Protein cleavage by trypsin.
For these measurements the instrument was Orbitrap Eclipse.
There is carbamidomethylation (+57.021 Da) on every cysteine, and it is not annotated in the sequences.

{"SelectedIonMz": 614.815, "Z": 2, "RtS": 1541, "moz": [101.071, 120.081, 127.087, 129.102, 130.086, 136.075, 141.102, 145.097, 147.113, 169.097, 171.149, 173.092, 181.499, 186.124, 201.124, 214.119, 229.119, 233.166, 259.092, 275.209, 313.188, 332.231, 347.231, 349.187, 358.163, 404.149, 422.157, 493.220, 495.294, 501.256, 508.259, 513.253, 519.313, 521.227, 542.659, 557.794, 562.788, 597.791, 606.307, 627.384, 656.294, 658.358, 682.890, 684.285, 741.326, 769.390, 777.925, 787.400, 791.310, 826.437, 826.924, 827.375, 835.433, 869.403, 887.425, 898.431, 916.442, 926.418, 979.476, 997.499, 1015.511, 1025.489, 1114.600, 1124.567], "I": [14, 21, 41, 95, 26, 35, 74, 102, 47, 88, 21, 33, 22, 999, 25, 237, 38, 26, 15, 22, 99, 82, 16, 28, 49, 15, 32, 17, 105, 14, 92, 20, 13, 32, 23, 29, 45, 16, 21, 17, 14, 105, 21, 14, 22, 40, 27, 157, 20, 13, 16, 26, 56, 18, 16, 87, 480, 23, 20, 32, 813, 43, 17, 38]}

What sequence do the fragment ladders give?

The neutral mass calculated from the precursor m/z 614.815 and charge 2+ is 1227.615 Da.

y series, C-terminal residue first, counted from water plus a proton (19.018):
y1 147.113: +128.095 = K
y2 275.209: +128.096 = K
y3 332.231: +57.022 = G
y4 495.294: +163.063 = Y
y5 658.358: +163.064 = Y
y6 787.400: +129.042 = E
y7 916.442: +129.042 = E
y8 1015.511: +99.069 = V
The gap from the last y ion to the whole peptide (MH+) is 213.11, which corresponds to maybe G + R, or N + V; order not shown

b series, N-terminal residue first, counted from a proton (1.007):
b2 214.119: +213.112 = maybe G + R, or N + V; order not shown
b3 313.188: +99.069 = V

What the steps support is [gap 213.112]VEEYYGKK; they leave the rest open.

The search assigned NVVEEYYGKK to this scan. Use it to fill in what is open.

213.112: NV, 213.111 by calculation
Calculated mass 1227.614 Da; observed 1227.615 Da.

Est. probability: 99%
Annotation: 129.102 -> y1-H2O, 130.086 -> y1-NH3, 136.075 -> Y immonium, 147.113 -> y1, 186.124 -> a2, 201.124 -> int VE-CO, 214.119 -> b2, 229.119 -> int VE, 259.092 -> int EE, 275.209 -> y2, 313.188 -> b3, 332.231 -> y3, 349.187 -> int YGK, 358.163 -> int VEE, 404.149 -> int EEY-H2O, 422.157 -> int EEY, 495.294 -> y4, 508.259 -> y8++, 521.227 -> int VEEY, 557.794 -> y9++, 606.307 -> precursor-NH3++, 658.358 -> y5, 769.390 -> y6-H2O, 787.400 -> y6, 898.431 -> y7-H2O, 916.442 -> y7, 997.499 -> y8-H2O, 1015.511 -> y8